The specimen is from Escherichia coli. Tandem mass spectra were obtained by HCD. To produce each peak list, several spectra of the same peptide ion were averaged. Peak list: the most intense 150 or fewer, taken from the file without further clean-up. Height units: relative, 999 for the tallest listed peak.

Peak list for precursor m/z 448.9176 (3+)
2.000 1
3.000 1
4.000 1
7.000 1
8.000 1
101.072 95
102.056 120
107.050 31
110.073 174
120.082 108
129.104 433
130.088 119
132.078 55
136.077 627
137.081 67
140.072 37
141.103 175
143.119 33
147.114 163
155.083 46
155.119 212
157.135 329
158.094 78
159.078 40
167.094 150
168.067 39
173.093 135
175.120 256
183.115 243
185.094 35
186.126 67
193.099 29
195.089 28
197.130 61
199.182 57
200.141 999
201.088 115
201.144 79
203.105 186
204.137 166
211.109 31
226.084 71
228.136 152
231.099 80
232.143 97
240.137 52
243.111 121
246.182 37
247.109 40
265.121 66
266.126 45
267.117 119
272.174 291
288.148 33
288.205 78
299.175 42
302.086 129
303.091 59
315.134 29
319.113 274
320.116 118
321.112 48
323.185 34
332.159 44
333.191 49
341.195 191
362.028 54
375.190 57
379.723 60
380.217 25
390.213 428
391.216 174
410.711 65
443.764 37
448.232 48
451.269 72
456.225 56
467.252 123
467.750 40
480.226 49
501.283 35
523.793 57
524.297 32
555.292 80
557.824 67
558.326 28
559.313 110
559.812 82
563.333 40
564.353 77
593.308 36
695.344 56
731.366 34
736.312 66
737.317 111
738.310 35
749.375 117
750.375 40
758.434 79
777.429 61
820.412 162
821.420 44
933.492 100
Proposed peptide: NIAIIAH[+57.0215]VDHGK - firm
Modifications: carbamidomethylation on H7; Molecular formula: C59H97N19O17; Explained intensity: 36%; Bonds covered: 10 of 11; Species: Escherichia coli; Order not shown by the fragments: N1-I2
Peak assignments: [(110.073, "immonium H"), (129.104, "y1-H2O"), (130.088, "y1-NH3"), (147.114, "y1"), (186.126, "y2-H2O"), (200.141, "a2"), (201.144, "a2 13C"), (204.137, "y2"), (211.109, "b2-NH3"), (228.136, "b2"), (299.175, "b3"), (323.185, "y3-H2O"), (341.195, "y3"), (375.190, "y6^2+"), (410.711, "y7^2+"), (456.225, "y4"), (467.252, "y8^2+"), (467.750, "y8^2+ 13C"), (480.226, "int AH[+57.0215]VD"), (523.793, "y9^2+"), (524.297, "y9^2+ 13C"), (555.292, "y5"), (559.313, "y10^2+"), (559.812, "y10^2+ 13C"), (731.366, "y6-H2O"), (749.375, "y6"), (750.375, "y6 13C"), (820.412, "y7"), (821.420, "y7 13C"), (933.492, "y8")]